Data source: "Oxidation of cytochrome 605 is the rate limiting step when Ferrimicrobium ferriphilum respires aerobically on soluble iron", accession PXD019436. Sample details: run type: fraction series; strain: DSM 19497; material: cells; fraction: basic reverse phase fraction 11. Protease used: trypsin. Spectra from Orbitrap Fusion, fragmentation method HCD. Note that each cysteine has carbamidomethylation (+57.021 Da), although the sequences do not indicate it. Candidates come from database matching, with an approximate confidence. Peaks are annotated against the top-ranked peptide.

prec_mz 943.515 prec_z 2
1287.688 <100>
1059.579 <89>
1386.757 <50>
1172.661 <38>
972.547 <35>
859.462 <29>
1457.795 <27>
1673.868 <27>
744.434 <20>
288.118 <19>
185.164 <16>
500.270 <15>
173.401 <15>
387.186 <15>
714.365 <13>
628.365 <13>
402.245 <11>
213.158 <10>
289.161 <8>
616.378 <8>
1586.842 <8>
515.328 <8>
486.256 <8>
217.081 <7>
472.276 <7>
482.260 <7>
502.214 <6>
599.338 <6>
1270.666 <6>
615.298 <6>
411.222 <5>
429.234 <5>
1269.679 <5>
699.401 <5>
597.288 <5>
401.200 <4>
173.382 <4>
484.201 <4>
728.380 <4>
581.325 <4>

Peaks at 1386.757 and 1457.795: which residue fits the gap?
Between the peaks lies a gap of 71.038, matching alanine (A), for which the residue mass is 71.037.

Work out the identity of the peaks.
a2 = 185.164 | b2 = 213.158 | int. SE = 217.081 | int. SEA = 288.118 | y2 = 289.161 | int. VSEA = 387.186 | y3 = 402.245 | b4-H2O = 411.222 | b4 = 429.234 | a5 = 472.276 | b5-H2O = 482.260 | b5 = 500.270 | y4 = 515.328 | b6-H2O = 581.325 | b6 = 599.338 | y5 = 616.378 | b7 = 714.365 | y6 = 744.434 | y7 = 859.462 | y8 = 972.547 | y9 = 1059.579 | y10 = 1172.661 | y11-H2O = 1269.679 | y11 = 1287.688 | y12 = 1386.757 | y13 = 1457.795 | y14 = 1586.842 | y15 = 1673.868

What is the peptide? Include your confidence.
IVSEAVDLSLDQTLLNR (confidence 0.99)

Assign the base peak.
Peak m/z 1287.688 -> y11: the last 11 residues (DLSLDQTLLNR), charge 1+.

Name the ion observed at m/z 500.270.
The peak at m/z 500.270 comes from b5, that is, the first 5 residues (IVSEA), charge 1+.

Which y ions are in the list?
y2, y3, y4, y5, y6, y7, y8, y9, y10, y11, y12, y13, y14 and y15.

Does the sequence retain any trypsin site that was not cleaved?
Count: 0.